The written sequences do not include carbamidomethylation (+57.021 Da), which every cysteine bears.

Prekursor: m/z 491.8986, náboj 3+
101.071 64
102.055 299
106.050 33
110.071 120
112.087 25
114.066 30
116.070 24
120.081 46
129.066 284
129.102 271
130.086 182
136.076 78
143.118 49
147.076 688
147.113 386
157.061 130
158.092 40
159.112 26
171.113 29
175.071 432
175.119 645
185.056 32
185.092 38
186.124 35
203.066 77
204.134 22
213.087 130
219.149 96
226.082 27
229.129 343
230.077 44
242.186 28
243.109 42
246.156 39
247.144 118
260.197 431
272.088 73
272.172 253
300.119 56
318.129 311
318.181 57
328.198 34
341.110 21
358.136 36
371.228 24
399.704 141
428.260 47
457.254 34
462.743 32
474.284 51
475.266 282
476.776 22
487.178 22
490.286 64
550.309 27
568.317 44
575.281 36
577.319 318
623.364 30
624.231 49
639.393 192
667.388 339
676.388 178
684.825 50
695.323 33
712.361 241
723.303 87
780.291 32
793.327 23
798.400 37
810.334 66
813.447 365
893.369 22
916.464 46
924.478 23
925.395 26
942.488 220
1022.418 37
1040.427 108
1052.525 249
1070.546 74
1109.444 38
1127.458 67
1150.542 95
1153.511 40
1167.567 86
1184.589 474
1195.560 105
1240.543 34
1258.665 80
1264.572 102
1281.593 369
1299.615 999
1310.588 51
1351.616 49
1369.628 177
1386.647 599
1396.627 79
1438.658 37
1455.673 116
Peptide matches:
#1 SSDNQEHVSTELK, very strong
PTMs: none
Calculated mass: 1472.6743 Da
Observed mass: 1472.674 Da
Fragment matches:
  147.113 y1
  260.197 y2
  490.286 y4
  577.319 y5
  676.388 y6
  813.447 y7
  942.488 y8
  1070.546 y9
  1184.589 y10
  1299.615 y11
  1386.647 y12
  175.071 b2
  129.102 y1-H2O
  130.086 y1-NH3
  242.186 y2-H2O
  371.228 y3-H2O
  924.478 y8-H2O
  462.743 y8-H2O^2+
  1167.567 y10-NH3
  1369.628 y12-NH3
  684.825 y12-H2O^2+
  157.061 b2-H2O
  272.088 b3-H2O
  780.291 b7-H2O
  147.076 a2
  185.056 internal SD-H2O
  203.066 internal SD
  230.077 internal DN
  243.109 internal NQ
  300.119 internal STE-H2O
  318.129 internal STE
  358.136 internal DNQ
  487.178 internal DNQE
  101.071 imm(Q)
  102.055 imm(E)
  110.071 imm(H)

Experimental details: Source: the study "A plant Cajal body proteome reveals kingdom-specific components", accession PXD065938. This one is from Nicotiana benthamiana. Recorded for this sample: material: leaf nuclear fractions and isolated Cajal bodies; extract: fluorescence-activated sorted nuclei and particles, crosslink reversed; method: label-free, Orbitrap Exploris 480, top20 HCD; pooled peak list. The digestion used trypsin. Where isotope peaks gave a fragment's charge, it was converted to its singly charged m/z.